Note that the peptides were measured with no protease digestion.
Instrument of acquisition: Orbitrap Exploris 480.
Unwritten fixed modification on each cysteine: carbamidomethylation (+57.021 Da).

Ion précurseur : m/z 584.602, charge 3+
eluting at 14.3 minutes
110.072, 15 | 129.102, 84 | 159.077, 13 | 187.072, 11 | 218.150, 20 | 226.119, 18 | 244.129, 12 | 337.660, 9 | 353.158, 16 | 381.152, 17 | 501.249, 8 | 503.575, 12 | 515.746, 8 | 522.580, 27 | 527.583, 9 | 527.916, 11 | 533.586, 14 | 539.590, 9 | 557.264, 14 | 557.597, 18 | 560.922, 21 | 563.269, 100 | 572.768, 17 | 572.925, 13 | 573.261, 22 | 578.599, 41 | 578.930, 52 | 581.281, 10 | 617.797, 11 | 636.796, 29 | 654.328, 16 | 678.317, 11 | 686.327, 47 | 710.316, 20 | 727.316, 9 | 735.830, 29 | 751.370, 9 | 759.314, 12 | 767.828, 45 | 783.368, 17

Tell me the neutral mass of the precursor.
First m/z − 1.00728, then × 3: 1750.784 Da.

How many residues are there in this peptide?
Residue count: 15.

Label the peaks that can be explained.
110.072: H immonium, 159.077: a2, 187.072: b2, 218.150: y2, 244.129: int DK, 337.660: b6^2, 353.158: a4, 381.152: b4, 503.575: y12^3, 515.746: b9^2, 522.580: y13^3, 563.269: precursor-CH4SO^3, 572.768: b10^2, 578.599: precursor-H2O^3, 578.930: precursor-NH3^3, 617.797: y10^2, 636.796: b11^2, 654.328: y11-CH4SO^2, 686.327: y11^2, 710.316: b12^2, 751.370: y13-CH4SO^2, 759.314: b13-NH3^2, 767.828: b13^2, 783.368: y13^2

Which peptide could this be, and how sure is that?
GEGHHRVQENQM[Oxidation]DKA
How sure: 0.99